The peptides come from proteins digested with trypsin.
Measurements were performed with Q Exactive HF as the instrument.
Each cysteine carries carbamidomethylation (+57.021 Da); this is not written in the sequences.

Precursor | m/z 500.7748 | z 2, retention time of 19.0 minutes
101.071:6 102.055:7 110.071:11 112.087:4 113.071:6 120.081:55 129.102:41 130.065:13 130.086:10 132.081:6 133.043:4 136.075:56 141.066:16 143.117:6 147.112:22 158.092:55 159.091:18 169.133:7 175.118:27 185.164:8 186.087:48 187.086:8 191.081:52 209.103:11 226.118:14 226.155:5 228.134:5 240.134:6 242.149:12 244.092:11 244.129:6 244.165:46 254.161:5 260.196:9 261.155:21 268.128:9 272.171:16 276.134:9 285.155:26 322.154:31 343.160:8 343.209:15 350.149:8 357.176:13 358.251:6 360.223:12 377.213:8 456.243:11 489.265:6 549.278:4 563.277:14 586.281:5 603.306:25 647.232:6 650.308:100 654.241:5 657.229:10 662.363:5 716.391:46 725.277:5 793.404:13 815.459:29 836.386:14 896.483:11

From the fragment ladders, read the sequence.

The neutral mass calculated from the precursor m/z 500.7748 and charge 2+ is 999.535 Da.

y series, C-terminal end first, starting from the mass of water plus a proton (19.018):
y1 147.112: +128.094 = K
y2 261.155: +114.043 = N
y3 360.223: +99.068 = V
y4 489.265: +129.042 = E
y5 603.306: +114.041 = N
y6 716.391: +113.085 = L/I
y7 815.459: +99.068 = V
Step from the last y ion to MH+: 185.08 = a gap that could be A + N, or G + Q

b fragments, read from the N-terminus, starting with one proton (1.007):
b2 186.087: +185.080 = a gap that could be A + N, or G + Q
b3 285.155: +99.068 = V

Partial sequence: {185.080}VLNEVNK. Leu and Ile weigh the same, so both are written L.

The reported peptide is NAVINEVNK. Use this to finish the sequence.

NA accounts for the 185.080 gap (calc. 185.080).
The whole peptide comes to 999.535 Da, against 999.535 measured.

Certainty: 99%
Peak identities: 147.112 -> y1 +K, 261.155 -> y2 +N, 360.223 -> y3 +V, 489.265 -> y4 +E, 603.306 -> y5 +N, 716.391 -> y6 +I, 815.459 -> y7 +V, 186.087 -> b2 +NA, 285.155 -> b3 +V, 129.102 -> y1-H2O, 130.086 -> y1-NH3, 244.129 -> y2-NH3, 586.281 -> y5-NH3, 268.128 -> b3-NH3, 158.092 -> a2, 343.160 -> internal NEV, 357.176 -> internal INE, 456.243 -> internal VINE, 102.055 -> E immonium